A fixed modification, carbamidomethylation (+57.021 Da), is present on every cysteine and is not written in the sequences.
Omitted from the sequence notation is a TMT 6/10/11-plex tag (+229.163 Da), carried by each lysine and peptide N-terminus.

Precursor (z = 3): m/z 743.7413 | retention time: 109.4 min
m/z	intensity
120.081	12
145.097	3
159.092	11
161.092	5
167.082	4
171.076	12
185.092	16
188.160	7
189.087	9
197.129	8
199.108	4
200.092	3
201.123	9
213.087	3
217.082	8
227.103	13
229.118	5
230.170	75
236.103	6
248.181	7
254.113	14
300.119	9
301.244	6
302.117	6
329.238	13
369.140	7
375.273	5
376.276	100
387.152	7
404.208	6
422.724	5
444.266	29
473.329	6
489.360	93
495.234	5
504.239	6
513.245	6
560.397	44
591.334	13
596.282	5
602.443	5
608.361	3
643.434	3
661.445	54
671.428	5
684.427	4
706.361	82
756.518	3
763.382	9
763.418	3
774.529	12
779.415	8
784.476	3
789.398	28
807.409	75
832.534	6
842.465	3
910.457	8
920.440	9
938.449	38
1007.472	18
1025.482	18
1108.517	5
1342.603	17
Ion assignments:
- y1 +K, 376.276
- y2 +L, 489.360
- y3 +A, 560.397
- y4 +T, 661.445
- y5 +L, 774.529
- b1 +V, 329.238
- b2 +D, 444.266
- b3 +F, 591.334
- b4 +D, 706.361
- b5 +T, 807.409
- b6 +M, 938.449
- b7 +S, 1025.482
- b10 +TTD, 1342.603
- y4-H2O, 643.434
- y5-H2O, 756.518
- b5-H2O, 789.398
- b6-H2O, 920.440
- b7-H2O, 1007.472
- b8-H2O, 1108.517
- a1, 301.244
- a5, 779.415
- a6, 910.457
- int ST-CO, 161.092
- int ST-H2O, 171.076
- int ST, 189.087
- int DL-CO, 201.123
- int DT, 217.082
- int DL, 229.118
- F immonium, 120.081
- tag ion, 230.170
Plausible peptides:
  VDFDTMSTTDLLTALK, probability 99%
Modifications: only the fixed ones
Elemental formula: C93[13C]8H167N19[15N]2O32S
Theoretical neutral mass: 2228.2016 Da
Precursor mass error: +0.2 ppm
Intensity explained: 79%
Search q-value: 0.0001
Source protein: UDP-glucuronosyltransferase (Ugt2b1, Q8R084)
Measured neutral mass: 2228.202 Da
Residues the ladder does not order: T8-D10

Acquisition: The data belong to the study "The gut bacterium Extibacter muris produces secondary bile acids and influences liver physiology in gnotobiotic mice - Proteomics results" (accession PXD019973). Biological source: Mus musculus. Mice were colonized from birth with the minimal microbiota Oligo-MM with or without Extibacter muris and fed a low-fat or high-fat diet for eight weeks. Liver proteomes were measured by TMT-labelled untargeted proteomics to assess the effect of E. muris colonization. Sample details: material: liver. Proteins were subjected to digestion with trypsin. These spectra were measured on Q Exactive HF.